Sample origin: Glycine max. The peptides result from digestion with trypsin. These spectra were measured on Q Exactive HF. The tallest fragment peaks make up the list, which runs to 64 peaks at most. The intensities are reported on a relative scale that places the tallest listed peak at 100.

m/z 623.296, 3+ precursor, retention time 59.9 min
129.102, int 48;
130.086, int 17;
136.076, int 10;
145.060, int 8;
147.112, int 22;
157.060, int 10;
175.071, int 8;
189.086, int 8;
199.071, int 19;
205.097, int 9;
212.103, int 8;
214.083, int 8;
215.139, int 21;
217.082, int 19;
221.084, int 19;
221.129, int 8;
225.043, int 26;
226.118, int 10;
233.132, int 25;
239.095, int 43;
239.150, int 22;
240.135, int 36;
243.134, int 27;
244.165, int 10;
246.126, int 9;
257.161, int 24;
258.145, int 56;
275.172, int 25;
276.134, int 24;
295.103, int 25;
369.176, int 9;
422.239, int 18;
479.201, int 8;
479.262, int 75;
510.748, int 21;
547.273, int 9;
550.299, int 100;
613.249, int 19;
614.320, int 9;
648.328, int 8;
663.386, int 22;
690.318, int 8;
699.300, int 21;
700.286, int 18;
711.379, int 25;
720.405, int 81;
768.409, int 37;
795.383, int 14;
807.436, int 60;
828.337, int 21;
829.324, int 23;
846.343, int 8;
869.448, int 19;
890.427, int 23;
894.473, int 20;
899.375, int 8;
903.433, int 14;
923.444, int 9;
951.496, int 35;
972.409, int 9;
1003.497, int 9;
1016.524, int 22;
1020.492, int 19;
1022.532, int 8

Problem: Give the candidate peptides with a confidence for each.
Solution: QKEEDSEAGSSGLAGFQK
Match probability: 99%
Runners-up: none in contention

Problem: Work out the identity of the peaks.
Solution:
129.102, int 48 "y1-H2O+";
130.086, int 17 "y1-NH3+";
136.076, int 10 "?";
145.060, int 8 "int(GS)";
147.112, int 22 "y1+";
157.060, int 10 "int(SS-H2O)";
175.071, int 8 "int(SS)";
189.086, int 8 "int(SE-CO)";
199.071, int 19 "int(SE-H2O)";
205.097, int 9 "int(GF)";
212.103, int 8 "?";
214.083, int 8 "?";
215.139, int 21 "?";
217.082, int 19 "int(SE)";
221.084, int 19 "?";
221.129, int 8 "?";
225.043, int 26 "?";
226.118, int 10 "?";
233.132, int 25 "?";
239.095, int 43 "?";
239.150, int 22 "b2-H2O+";
240.135, int 36 "y4++";
243.134, int 27 "?";
244.165, int 10 "?";
246.126, int 9 "?";
257.161, int 24 "b2+";
258.145, int 56 "y2-NH3+";
275.172, int 25 "y2+";
276.134, int 24 "int(FQ)";
295.103, int 25 "?";
369.176, int 9 "b3-NH3+";
422.239, int 18 "y3+";
479.201, int 8 "b9-NH3++";
479.262, int 75 "y4+";
510.748, int 21 "?";
547.273, int 9 "?";
550.299, int 100 "y5+";
613.249, int 19 "b5-NH3+";
614.320, int 9 "?";
648.328, int 8 "?";
663.386, int 22 "y6+";
690.318, int 8 "?";
699.300, int 21 "b6-H2O+";
700.286, int 18 "b6-NH3+";
711.379, int 25 "?";
720.405, int 81 "y7+";
768.409, int 37 "?";
795.383, int 14 "?";
807.436, int 60 "y8+";
828.337, int 21 "b7-H2O+";
829.324, int 23 "b7-NH3+";
846.343, int 8 "b7+";
869.448, int 19 "?";
890.427, int 23 "?";
894.473, int 20 "y9+";
899.375, int 8 "b8-H2O+";
903.433, int 14 "?";
923.444, int 9 "?";
951.496, int 35 "y10+";
972.409, int 9 "?";
1003.497, int 9 "?";
1016.524, int 22 "?";
1020.492, int 19 "?";
1022.532, int 8 "y11+"

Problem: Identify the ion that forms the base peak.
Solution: The peak at m/z 550.299 is y5+: the last 5 residues (AGFQK), charge 1+.